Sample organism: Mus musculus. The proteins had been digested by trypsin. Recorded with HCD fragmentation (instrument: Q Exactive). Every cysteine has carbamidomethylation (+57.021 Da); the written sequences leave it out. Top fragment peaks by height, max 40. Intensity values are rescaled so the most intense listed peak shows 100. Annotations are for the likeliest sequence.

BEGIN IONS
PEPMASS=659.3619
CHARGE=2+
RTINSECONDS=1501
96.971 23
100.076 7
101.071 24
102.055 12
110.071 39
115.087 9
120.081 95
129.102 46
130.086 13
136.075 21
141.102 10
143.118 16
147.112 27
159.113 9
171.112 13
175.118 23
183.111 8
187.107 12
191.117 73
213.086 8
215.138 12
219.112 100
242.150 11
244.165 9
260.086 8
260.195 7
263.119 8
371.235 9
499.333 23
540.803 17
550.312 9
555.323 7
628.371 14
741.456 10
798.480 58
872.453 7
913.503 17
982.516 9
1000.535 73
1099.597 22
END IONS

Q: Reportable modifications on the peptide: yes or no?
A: None to report.

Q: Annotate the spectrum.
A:
y1 147.112
y2 244.165
y4 499.333
y5 628.371
y6 741.456
y6 2+ 371.235
y7 798.480
y8 913.503
y9 1000.535
y10 1099.597
y10 2+ 550.312
b2 219.112
y1-H2O 129.102
y1-NH3 130.086
y9-H2O 982.516
a2 191.117
int. AV-CO 143.118
int. VS-CO 159.113
int. AV 171.112
int. VS 187.107
int. SDG 260.086
immonium E 102.055
immonium F 120.081

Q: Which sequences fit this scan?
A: FAVSDGLEVRPK - 99%

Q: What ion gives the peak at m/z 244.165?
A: Peak at m/z 244.165, assigned y2: the last 2 residues (PK), charge 1+.